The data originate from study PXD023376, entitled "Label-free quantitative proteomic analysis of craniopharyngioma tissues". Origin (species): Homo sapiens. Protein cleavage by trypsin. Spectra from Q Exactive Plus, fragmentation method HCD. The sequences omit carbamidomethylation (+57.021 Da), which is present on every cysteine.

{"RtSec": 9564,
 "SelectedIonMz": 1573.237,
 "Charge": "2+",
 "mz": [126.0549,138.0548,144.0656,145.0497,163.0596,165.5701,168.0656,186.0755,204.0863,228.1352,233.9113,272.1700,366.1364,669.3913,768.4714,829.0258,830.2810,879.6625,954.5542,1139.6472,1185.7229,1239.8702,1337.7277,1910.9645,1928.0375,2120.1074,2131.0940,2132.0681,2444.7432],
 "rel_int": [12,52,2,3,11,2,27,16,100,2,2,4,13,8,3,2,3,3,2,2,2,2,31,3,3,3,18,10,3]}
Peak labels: 272.1700 -> y2 +PR, 669.3913 -> y6, 768.4714 -> y7 +V, 954.5542 -> y8 +W, 1139.6472 -> y10 +GQ, 1337.7277 -> y12 +PT, 228.1352 -> b2 +LN, 138.0548 -> ox HexNAc fragment, 144.0656 -> ox HexNAc fragment, 168.0656 -> ox HexNAc-2H2O, 186.0755 -> ox HexNAc-H2O, 204.0863 -> ox HexNAc, 366.1364 -> ox HexHexNAc, 1928.0375 -> Y0, 2131.0940 -> Y1
Shortlist: {"LN(HexNAc2Hex5)YSLPTGQWVGVQLPR isolated at M+1": "good, 90%"}
Mods: an N-glycan of composition HexNAc2Hex5 on N2 | Formula: C135H214N26O59 | Calculated mass: 3143.4544 Da | Backbone bonds with an ion: 7 of 16 | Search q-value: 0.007 | Neutral mass: 3144.459 Da (M+1 peak) | Residues the ladder does not order: L1-N2, Y3-L5, P6-T7, G8-Q9, G12-L15, P16-R17